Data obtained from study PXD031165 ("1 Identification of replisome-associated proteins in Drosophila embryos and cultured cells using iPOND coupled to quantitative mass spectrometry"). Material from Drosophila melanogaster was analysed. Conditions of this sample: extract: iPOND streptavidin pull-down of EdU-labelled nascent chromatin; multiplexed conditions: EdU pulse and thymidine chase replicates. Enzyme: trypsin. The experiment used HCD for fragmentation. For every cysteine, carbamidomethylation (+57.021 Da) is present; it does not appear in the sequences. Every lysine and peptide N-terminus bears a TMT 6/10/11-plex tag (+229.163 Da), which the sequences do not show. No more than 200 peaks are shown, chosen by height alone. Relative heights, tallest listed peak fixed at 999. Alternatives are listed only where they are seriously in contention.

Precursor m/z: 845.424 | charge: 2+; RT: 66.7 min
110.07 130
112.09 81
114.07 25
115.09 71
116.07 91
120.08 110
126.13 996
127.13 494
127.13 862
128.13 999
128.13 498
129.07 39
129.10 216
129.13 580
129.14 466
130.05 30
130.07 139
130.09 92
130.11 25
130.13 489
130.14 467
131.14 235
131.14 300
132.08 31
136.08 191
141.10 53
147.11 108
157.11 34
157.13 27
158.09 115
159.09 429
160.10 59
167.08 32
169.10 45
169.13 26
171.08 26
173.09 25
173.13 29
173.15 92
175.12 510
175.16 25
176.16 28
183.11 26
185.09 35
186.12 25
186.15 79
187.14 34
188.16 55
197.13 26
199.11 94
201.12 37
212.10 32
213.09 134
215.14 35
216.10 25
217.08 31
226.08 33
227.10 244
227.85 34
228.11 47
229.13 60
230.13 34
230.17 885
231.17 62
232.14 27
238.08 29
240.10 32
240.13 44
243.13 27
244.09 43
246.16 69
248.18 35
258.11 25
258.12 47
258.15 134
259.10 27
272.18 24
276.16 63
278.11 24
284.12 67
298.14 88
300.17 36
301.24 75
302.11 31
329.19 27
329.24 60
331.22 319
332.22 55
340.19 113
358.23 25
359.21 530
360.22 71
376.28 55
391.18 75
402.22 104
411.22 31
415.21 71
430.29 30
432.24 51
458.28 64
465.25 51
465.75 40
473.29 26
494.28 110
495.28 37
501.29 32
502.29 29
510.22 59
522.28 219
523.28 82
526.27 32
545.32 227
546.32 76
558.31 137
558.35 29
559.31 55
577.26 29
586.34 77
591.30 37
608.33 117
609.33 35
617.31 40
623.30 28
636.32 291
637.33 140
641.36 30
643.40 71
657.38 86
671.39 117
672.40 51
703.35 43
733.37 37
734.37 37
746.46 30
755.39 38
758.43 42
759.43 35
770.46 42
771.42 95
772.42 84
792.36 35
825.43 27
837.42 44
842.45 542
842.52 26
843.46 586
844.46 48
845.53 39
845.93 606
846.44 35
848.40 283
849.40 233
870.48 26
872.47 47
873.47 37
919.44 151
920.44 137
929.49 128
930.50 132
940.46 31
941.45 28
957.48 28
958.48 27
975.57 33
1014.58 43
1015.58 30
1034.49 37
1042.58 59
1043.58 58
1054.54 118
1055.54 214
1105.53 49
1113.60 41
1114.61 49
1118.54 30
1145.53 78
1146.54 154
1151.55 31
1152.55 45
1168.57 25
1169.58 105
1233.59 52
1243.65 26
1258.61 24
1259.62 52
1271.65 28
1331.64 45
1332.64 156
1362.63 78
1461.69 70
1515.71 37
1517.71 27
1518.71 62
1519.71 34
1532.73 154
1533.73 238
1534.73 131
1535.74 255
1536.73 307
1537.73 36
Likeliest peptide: EYNPDAPEIWAR
Estimated probability: 0.99
Molecular formula: C74[13C]4H113N18[15N]O23; Bonds covered: 10 of 11; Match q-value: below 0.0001; Taxon: Drosophila melanogaster; Stretches of unproven order: P7-E8
Assigned peaks:
m/z 112.09: imm R-NH3
m/z 126.13: tag reporter
m/z 127.13: tag reporter
m/z 127.13: tag reporter
m/z 128.13: tag reporter
m/z 128.13: tag reporter
m/z 129.13: tag reporter
m/z 129.14: tag reporter
m/z 130.13: tag reporter
m/z 130.14: tag reporter
m/z 131.14: tag reporter
m/z 131.14: tag reporter
m/z 136.08: imm Y
m/z 157.11: y1-H2O
m/z 158.09: y1-NH3
m/z 159.09: imm W
m/z 160.10: imm W M+1
m/z 175.12: y1
m/z 229.13: y2-NH3
m/z 230.17: cleaved tag
m/z 231.17: cleaved tag M+1
m/z 246.16: y2
m/z 284.12: internal PDA
m/z 298.14: internal APE
m/z 331.22: a1
m/z 332.22: a1 M+1
m/z 340.19: internal PEI
m/z 359.21: b1
m/z 360.22: b1 M+1
m/z 411.22: internal APEI
m/z 415.21: y3-NH3
m/z 432.24: y3
m/z 494.28: a2
m/z 495.28: a2 M+1
m/z 510.22: internal PDAPE
m/z 522.28: b2
m/z 523.28: b2 M+1
m/z 526.27: internal PEIW
m/z 545.32: y4
m/z 546.32: y4 M+1
m/z 608.33: a3
m/z 609.33: a3 M+1
m/z 623.30: internal PDAPEI
m/z 636.32: b3
m/z 637.33: b3 M+1
m/z 733.37: b4
m/z 771.42: y6
m/z 772.42: y6 M+1
m/z 825.43: y7-NH3
m/z 842.45: y7
m/z 843.46: y7 M+1
m/z 844.46: y7 M+2
m/z 848.40: b5
m/z 849.40: b5 M+1
m/z 919.44: b6
m/z 920.44: b6 M+1
m/z 940.46: y8-NH3
m/z 941.45: y8-NH3 M+1
m/z 957.48: y8
m/z 958.48: y8 M+1
m/z 1054.54: y9
m/z 1145.53: b8
m/z 1151.55: y10-NH3
m/z 1168.57: y10
m/z 1258.61: b9
m/z 1331.64: y11